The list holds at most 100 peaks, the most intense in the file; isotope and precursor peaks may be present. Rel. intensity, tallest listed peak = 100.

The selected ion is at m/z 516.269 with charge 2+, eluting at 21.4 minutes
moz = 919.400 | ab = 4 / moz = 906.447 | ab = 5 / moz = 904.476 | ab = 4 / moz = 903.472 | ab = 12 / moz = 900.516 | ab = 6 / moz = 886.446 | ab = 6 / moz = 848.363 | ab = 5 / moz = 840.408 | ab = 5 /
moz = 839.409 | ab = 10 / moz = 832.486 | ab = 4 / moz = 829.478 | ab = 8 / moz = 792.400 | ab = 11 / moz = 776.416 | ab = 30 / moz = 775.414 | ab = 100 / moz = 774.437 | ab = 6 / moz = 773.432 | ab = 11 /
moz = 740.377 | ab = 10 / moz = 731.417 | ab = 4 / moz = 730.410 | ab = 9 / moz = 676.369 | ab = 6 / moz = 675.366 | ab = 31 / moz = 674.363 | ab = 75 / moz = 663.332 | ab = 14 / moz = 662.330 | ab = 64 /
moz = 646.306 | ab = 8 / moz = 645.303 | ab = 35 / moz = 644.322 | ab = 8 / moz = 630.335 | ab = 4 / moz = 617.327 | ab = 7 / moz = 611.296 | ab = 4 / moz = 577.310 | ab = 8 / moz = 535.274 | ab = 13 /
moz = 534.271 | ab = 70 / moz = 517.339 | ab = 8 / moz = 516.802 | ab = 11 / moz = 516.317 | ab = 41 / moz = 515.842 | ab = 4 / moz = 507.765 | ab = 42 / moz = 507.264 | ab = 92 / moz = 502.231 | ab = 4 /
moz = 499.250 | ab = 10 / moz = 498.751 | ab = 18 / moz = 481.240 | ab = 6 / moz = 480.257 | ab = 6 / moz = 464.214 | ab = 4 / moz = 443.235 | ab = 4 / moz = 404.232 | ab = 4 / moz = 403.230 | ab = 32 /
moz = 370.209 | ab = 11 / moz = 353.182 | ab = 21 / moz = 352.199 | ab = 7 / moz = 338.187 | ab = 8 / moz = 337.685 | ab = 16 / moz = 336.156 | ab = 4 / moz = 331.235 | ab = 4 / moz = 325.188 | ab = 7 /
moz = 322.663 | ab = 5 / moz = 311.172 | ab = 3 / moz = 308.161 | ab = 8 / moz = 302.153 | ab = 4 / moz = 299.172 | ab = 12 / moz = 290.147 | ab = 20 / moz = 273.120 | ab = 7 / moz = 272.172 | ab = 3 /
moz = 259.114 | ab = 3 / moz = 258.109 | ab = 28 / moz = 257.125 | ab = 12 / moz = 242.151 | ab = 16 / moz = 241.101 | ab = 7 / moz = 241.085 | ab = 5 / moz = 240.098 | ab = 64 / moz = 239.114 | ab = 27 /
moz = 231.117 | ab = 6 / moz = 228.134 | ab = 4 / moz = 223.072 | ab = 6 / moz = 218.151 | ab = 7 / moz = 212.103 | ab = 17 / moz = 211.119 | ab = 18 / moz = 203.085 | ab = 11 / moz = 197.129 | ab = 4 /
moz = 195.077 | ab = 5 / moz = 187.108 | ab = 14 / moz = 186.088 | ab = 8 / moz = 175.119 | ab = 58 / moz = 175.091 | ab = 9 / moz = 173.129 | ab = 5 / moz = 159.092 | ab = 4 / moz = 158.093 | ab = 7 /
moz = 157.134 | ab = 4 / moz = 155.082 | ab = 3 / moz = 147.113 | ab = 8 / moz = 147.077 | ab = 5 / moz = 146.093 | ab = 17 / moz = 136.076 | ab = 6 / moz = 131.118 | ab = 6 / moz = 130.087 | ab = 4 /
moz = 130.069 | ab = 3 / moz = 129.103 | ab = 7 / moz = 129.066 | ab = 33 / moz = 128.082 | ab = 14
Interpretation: QQLQMLDR (prob. 99%)
Chemical formula: C42H74N14O14S; Bond coverage: 7 of 7; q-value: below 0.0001; From protein: Centrosomal protein of 128 kDa (CEP128, Q6ZU80); Taxon: Homo sapiens; Precursor neutral mass: 1030.523 Da; Order taken from the database: none
Peak labels:
ion	m/z
y1-17	158.093
y1	175.119
b2-18	239.114
b2-17	240.098
b2-17 iso1	241.101
internal QL	242.151
b2	257.125
y2-17	273.120
y2	290.147
y5-18^2+	322.663
b3-18	352.199
b3-17	353.182
b3	370.209
y3	403.230
y3 iso1	404.232
y7-18^2+	443.235
b4-18	480.257
b4-17	481.240
parent-18^2+	507.264
parent-18^2+ iso1	507.765
y4	534.271
y4 iso1	535.274
b5-18	611.296
y5-18	644.322
y5-17	645.303
y5-17 iso1	646.306
y5	662.330
y5 iso1	663.332
y6	775.414
y6 iso1	776.416
b7-18	839.409
b7-18 iso1	840.408
y7-17	886.446
y7	903.472
y7 iso1	904.476

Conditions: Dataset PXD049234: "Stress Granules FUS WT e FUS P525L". Species of origin: Homo sapiens. The sample: material: stress granule immunoprecipitate; genotype: FUS P525L; treatment: anti-GFP pull-down (GFP-G3BP1); stress: sodium arsenite 0.5 mM. Digestion protease: trypsin. Instrument and fragmentation method: Orbitrap Exploris 480, HCD.